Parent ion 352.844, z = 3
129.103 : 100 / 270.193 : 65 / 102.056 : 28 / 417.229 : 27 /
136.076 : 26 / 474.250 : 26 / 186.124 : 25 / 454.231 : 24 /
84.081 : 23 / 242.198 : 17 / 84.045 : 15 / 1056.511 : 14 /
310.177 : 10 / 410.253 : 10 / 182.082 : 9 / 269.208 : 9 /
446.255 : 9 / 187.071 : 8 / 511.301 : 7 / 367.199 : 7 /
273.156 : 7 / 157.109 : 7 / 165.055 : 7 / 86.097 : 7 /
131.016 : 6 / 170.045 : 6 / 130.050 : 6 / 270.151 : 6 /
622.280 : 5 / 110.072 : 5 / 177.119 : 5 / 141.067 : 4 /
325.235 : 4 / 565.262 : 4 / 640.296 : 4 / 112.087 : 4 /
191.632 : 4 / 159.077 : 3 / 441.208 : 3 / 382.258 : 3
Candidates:
1. RIM[+15.9949]GESGKY: very high, 99%
Mods: oxidation on M3
Molecular formula: C44H73N13O15S
Theoretical neutral mass: 1055.5070 Da
Intensity explained: 67%
Bond coverage: 7 of 8
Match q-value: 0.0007
Precursor neutral mass: 1055.510 Da
Order not fixed by the main ion series: R1-I2
Fragment assignments: 84.045 is imm. E-H2O, 84.081 is imm. K-NH3, 86.097 is imm. L/I, 102.056 is imm. E, 112.087 is imm. R-NH3, 136.076 is imm. Y, 159.077 is GE-CO internal, 182.082 is y1, 186.124 is GK internal, 187.071 is GE internal, 242.198 is a2, 270.193 is b2, 273.156 is SGK internal, 310.177 is y2, 367.199 is y3, 410.253 is b4-CH4SO, 417.229 is b3, 446.255 is a4, 454.231 is y4, 474.250 is b4, 565.262 is y5-H2O, 622.280 is y6-H2O, 640.296 is y6, 1056.511 is precursor

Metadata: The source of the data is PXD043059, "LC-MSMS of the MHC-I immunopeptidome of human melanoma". The sample was sourced from Homo sapiens. Experimental condition: extract: MHC class I immunoprecipitated peptides. The peptides were analyzed without enzymatic digestion. Recorded on orbitrap.